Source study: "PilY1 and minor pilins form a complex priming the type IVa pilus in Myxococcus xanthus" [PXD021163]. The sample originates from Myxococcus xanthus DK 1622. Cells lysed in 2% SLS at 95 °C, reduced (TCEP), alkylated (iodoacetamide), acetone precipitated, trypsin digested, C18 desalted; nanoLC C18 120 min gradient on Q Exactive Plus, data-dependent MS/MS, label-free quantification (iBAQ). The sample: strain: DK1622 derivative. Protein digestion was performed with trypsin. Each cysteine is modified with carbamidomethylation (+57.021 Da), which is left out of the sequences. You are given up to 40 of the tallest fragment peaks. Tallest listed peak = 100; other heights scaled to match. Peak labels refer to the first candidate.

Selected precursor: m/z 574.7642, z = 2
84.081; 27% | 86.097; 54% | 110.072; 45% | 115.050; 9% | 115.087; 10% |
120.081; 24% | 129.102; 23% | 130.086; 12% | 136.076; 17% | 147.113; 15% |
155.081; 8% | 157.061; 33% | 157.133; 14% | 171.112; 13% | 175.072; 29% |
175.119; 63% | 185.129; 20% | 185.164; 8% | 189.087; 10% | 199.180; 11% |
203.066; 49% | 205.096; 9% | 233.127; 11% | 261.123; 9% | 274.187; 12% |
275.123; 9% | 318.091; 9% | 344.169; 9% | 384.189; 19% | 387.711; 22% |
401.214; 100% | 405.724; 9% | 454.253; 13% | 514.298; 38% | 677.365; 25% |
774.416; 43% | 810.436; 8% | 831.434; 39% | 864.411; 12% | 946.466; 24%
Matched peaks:
- 175.119: y1 +R
- 401.214: y3 +PE
- 514.298: y4 +L
- 677.365: y5 +Y
- 774.416: y6 +P
- 387.711: y6^2+
- 831.434: y7 +G
- 946.466: y8 +D
- 203.066: b2 +SD
- 318.091: b3 +D
- 384.189: y3-17
- 175.072: a2
- 155.081: internal-GP
- 233.127: internal-PY-28
- 261.123: internal-PY
- 86.097: imm(L/I)
- 136.076: imm(Y)
Top candidate: SDDGPYLPER 0.99
Mods: none
Elemental formula: C49H73N13O19
Theoretical neutral mass: 1147.5146 Da
Precursor mass error: -0.6 ppm
Explained intensity: 61%
Bond coverage: 7 of 9
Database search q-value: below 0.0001
Protein: Serine/threonine kinase family protein (MXAN_0018, Q1DGC2)
Order taken from the database: S1-D2, P8-E9